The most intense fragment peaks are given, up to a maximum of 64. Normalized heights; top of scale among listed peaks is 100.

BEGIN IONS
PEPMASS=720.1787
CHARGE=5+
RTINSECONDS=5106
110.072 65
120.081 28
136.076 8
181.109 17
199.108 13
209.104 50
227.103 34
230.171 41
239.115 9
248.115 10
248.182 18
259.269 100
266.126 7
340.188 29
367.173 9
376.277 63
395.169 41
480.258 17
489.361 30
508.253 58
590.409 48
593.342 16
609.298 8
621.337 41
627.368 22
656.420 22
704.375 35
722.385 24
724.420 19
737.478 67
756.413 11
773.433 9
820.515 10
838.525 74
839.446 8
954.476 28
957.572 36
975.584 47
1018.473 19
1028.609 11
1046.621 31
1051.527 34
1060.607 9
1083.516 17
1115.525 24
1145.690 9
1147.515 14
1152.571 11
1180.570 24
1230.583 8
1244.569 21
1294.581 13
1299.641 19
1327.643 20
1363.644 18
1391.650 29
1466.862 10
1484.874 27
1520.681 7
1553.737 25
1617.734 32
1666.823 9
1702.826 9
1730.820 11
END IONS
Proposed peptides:
- HAGELLTPPGK(tmt)DEM(ox)DEFPELVAHTFTIK(tmt), 95%
Molecular formula: C157[13C]8H256N36[15N]2O49S
Share of listed intensity explained: 65%
Observed mass: 3595.857 Da
Order not fixed by the main ion series: H1-A2, P8-F17, P18-L20
Peaks accounted for: 110.072 imm(H), 120.081 imm(F), 181.109 a2, 199.108 int. TP, 209.104 b2, 227.103 int. PE, 230.171 intact tag, 239.115 int. HT, 248.115 b3-H2O, 266.126 b3, 340.188 int. PEL, 367.173 a4, 376.277 y1, 395.169 b4, 480.258 a5, 489.361 y2, 508.253 b5, 590.409 y3, 593.342 a6, 621.337 b6, 627.368 int. PGK(tmt)D, 704.375 b7-H2O, 722.385 b7, 724.420 int. PPGK(tmt)D, 737.478 y4, 756.413 int. PGK(tmt)DE, 820.515 y5-H2O, 838.525 y5, 957.572 y6-H2O, 975.584 y6, 1028.609 y7-H2O, 1046.621 y7, 1145.690 y8, 1466.862 y11-H2O, 1484.874 y11

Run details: Sample organism: Bacillus subtilis PY79. Sample details: strain: PY79; material: mature spores; extract: high pH reversed-phase peptide fraction; fraction: 4. The protease used was trypsin. Acquisition instrument: Orbitrap Fusion.